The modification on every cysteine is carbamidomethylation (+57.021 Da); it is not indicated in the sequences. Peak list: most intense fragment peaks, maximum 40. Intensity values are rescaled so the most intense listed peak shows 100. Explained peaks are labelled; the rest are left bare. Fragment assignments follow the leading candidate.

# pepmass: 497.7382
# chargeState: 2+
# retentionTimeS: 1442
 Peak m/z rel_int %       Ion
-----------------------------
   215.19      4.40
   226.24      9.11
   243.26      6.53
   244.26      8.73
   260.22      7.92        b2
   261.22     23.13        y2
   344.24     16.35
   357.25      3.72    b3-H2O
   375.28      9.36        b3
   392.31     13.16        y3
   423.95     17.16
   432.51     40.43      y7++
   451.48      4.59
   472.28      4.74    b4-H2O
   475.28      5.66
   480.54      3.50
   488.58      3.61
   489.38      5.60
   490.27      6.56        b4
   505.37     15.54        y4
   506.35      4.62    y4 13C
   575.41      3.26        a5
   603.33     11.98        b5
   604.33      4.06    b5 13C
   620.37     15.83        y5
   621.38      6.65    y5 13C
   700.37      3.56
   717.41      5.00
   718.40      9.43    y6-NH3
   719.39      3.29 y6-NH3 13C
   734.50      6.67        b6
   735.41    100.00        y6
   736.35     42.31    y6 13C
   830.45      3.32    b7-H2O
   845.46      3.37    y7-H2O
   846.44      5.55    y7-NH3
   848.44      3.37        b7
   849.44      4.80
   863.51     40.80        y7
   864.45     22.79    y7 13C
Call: MKDDLMNK - very strong, 99%
Modified residues: none
Calculated mass: 993.4623 Da
Precursor mass error: -0.5 ppm
Observed mass: 993.462 Da

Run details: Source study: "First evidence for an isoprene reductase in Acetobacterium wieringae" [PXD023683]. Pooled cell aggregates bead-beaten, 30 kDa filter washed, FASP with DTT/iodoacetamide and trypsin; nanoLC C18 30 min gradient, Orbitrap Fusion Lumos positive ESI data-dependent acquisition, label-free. Experimental condition: organism: enrichment culture (Acetobacterium wieringae and Comamonas sp.); material: cells; medium: H2/bicarbonate minimal medium; treatment: isoprene; time: 10 days. The enzyme used for digestion was trypsin. Acquisition: HCD on Orbitrap Fusion Lumos. Low-resolution MS/MS; allow 0.5 m/z on fragment masses.